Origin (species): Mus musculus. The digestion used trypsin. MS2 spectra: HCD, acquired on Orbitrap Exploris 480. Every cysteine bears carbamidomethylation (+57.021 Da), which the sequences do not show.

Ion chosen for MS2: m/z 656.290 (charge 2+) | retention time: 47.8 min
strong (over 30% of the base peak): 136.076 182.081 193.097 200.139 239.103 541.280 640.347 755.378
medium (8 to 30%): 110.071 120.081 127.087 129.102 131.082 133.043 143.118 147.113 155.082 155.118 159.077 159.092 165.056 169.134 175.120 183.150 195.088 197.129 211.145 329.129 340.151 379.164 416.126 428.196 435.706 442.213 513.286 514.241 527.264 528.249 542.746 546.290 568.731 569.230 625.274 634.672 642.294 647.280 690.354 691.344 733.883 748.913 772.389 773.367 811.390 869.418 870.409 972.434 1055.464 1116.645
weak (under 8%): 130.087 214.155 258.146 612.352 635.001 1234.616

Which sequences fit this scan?
LPACVVDCGTGY (very high, 99%)

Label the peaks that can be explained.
{"182.081": "y1", "239.103": "y2", "340.151": "y3", "211.145": "b2", "442.213": "b4", "541.280": "b5", "640.347": "b6", "755.378": "b7", "972.434": "b9", "379.164": "y4-H2O", "1055.464": "b10-H2O", "183.150": "a2", "513.286": "a5", "612.352": "a6", "647.280": "parent-H2O 2+", "329.129": "internal PAC", "428.196": "internal PACV", "527.264": "internal PACVV", "642.294": "internal PACVVD", "133.043": "imm C(cam)", "136.076": "imm Y"}

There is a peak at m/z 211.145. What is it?
m/z 211.145, ion b2, the first 2 residues (LP), charge 1+.

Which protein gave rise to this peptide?
Actin-related protein 3 (Actr3, Q99JY9), residues 5 to 16.

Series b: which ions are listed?
b2, b4, b5, b6, b7 and b9.